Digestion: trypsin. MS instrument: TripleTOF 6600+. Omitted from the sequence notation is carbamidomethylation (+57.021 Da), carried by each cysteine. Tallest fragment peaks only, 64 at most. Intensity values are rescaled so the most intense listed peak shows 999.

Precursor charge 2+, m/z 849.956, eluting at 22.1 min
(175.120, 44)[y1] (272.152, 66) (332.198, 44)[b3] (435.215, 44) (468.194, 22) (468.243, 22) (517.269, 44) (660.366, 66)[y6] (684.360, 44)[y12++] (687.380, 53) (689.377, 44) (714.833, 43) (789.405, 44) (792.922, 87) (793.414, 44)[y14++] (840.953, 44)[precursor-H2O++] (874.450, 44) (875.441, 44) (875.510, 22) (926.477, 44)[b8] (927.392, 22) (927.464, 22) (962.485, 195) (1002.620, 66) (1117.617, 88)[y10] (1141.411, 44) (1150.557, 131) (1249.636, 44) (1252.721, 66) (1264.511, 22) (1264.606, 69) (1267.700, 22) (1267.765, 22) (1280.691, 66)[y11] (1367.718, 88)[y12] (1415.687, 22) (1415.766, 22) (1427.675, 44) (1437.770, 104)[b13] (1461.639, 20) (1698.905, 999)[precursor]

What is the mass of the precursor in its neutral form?
Neutral mass = 2 × (m/z − 1.00728) = 1697.897 Da.

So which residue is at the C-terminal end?
Arginine [R].

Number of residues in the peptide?
Number of residues: 15.

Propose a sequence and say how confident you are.
  IFASYDKTLLVADSR, probability 99%

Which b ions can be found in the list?
b3, b8 and b13.